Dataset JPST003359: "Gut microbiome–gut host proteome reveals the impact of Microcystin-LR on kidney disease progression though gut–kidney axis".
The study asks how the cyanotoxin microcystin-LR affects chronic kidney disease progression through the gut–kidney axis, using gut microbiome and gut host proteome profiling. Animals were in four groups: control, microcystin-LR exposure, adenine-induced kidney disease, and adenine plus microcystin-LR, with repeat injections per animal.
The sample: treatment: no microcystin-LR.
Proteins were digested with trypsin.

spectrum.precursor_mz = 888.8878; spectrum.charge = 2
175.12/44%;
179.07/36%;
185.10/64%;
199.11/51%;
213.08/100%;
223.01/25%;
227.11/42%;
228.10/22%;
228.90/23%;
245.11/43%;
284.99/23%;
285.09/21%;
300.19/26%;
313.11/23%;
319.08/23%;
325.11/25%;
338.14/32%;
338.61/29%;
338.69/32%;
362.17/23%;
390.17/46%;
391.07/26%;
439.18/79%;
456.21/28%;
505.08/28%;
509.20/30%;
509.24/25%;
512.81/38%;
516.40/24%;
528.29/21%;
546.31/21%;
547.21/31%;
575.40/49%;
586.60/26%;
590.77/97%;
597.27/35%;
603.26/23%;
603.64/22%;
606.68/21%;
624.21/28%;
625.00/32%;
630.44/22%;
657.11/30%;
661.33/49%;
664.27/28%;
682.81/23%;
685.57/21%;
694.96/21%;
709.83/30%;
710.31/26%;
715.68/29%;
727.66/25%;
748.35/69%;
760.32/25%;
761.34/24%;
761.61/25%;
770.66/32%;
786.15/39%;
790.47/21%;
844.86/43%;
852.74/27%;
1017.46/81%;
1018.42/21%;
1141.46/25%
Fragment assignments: 175.12 (y1 +R); 546.31 (y5); 661.33 (y6 +D); 748.35 (y7 +S); 1017.46 (y10 +PGD); 509.24 (y10(2+)); 590.77 (y11(2+) +Y); 761.34 (y14(2+) +DPE); 597.27 (b6); 760.32 (b7 +Y); 528.29 (y5-H2O); 390.17 (internal PEY); 439.18 (internal PDPE)
Candidates:
1. GTPDPEYPGDSDQSGVR	high, 90%
Modifications: none; Formula: C73H109N21O31; Matched intensity: 28%; Residues whose order the peaks leave open: G1-P3, D4-E6, P8-D10, Q13-V16